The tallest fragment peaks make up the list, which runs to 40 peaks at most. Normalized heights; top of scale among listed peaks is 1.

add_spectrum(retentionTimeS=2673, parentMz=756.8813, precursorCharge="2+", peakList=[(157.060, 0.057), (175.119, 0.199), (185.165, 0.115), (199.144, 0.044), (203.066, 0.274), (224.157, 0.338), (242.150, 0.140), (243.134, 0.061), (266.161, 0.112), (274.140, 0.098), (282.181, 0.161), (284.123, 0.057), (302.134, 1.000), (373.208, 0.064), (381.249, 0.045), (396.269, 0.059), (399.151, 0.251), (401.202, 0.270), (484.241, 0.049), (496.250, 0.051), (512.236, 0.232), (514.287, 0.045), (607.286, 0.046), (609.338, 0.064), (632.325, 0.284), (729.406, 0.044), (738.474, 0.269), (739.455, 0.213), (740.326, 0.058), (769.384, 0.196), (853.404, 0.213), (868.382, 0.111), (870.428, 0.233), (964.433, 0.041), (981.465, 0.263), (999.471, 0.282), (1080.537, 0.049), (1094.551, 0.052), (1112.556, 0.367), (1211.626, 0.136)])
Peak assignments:
m/z 632.33: y(5)
m/z 769.38: y(6)
m/z 870.43: y(7)
m/z 999.47: y(8)
m/z 1112.56: y(9)
m/z 1211.63: y(10)
m/z 203.07: b(2)
m/z 302.13: b(3)
m/z 401.20: b(4)
m/z 514.29: b(5)
m/z 242.15: y(2)-18
m/z 243.13: y(2)-17
m/z 853.40: y(7)-17
m/z 981.47: y(8)-18
m/z 1094.55: y(9)-18
m/z 284.12: b(3)-18
m/z 274.14: a(3)
m/z 373.21: a(4)
m/z 199.14: internal VV
m/z 266.16: internal HK
m/z 496.25: internal ETHK
Candidate peptides: {"SDVVIETHKEDQL": "high"}
Calculated mass: 1511.7468 Da
Share of listed intensity explained: 64%
Bond coverage: 7 of 12
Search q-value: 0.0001
Protein's organism: Cajanus cajan
Precursor neutral mass: 1511.748 Da

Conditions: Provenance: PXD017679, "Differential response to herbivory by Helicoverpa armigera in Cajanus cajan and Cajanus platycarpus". This one is from Cajanus cajan. Leaf proteomes of pod borer susceptible Cajanus cajan and resistant wild relative Cajanus platycarpus are compared after Helicoverpa armigera herbivory. The design likely includes control and herbivore-fed leaves at time points such as 96 h. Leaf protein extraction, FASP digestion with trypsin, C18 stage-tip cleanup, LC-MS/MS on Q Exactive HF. Sample details: material: leaf. Digestion enzyme: trypsin. Recorded on Q Exactive HF.